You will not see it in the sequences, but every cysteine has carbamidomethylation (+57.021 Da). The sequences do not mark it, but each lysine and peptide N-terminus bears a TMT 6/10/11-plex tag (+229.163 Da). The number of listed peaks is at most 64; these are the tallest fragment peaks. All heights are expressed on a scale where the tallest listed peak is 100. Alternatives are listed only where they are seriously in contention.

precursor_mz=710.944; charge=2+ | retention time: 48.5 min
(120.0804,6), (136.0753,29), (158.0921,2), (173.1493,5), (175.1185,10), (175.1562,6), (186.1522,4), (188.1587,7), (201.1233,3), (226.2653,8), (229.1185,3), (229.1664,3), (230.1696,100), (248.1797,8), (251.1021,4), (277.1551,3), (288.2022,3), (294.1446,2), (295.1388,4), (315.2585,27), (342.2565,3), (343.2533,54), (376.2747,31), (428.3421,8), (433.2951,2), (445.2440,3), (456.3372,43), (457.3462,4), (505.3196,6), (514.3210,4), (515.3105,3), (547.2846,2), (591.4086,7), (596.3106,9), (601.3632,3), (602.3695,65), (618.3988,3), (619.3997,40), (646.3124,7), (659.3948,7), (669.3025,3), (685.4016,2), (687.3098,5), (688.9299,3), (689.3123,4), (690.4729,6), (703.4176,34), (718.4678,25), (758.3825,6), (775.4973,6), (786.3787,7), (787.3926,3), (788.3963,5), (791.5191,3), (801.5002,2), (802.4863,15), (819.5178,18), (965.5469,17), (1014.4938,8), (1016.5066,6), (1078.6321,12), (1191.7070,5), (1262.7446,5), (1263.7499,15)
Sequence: LIYVTPEK
How sure: 0.50
Other candidates: LLYVTPEK (prob. 0.50)
Assignments for the leading candidate: 376.2747 y1, 505.3196 y2, 602.3695 y3, 703.4176 y4, 802.4863 y5, 965.5469 y6, 1078.6321 y7, 343.2533 b1, 456.3372 b2, 619.3997 b3, 718.4678 b4, 819.5178 b5, 685.4016 y4-H2O, 801.5002 b5-H2O, 315.2585 a1, 428.3421 a2, 591.4086 a3, 690.4729 a4, 791.5191 a5, 201.1233 int VT, 277.1551 int IY, 136.0753 Imm-Y, 230.1696 whole tag

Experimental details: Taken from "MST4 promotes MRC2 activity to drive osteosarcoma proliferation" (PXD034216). The sample was obtained from Homo sapiens. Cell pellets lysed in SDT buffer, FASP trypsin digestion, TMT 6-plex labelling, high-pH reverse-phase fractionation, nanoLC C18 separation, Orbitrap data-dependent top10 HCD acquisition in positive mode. Sample details: strain: SaOS-2; material: osteosarcoma cells; tmt mix: MST4 overexpression and empty vector control, three replicates each. Digestion: trypsin. The instrument in this experiment was Orbitrap Fusion; ions were fragmented by HCD.